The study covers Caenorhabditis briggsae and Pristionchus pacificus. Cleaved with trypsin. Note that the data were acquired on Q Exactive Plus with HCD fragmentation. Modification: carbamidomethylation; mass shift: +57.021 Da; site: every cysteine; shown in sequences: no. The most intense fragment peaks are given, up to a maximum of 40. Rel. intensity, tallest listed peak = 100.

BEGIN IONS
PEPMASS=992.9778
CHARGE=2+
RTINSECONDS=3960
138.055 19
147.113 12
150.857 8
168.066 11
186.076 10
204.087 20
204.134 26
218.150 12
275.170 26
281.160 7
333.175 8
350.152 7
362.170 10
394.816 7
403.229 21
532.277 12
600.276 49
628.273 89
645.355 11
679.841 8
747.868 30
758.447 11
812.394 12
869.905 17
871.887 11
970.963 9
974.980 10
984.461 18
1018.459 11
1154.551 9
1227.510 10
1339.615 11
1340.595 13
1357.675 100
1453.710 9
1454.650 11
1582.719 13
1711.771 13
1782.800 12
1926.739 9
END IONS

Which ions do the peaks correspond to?
1357.675 [y13], 628.273 [b5], 600.276 [a5], 747.868 [y14++], 204.134 [y2], 275.170 [y3], 403.229 [y4], 984.461 [precursor-NH3++], 869.905 [y16++], 1582.719 [b14], 1340.595 [b12], 532.277 [y5], 812.394 [y15++], 147.113 [y1], 758.447 [y7], 645.355 [y6], 1227.510 [b11], 362.170 [b3]

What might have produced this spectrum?
  FVDEHPGGCEVLLEQAGK - confident

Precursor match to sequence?
The m/z should be 992.9753 in theory, so the error is +2.5 ppm.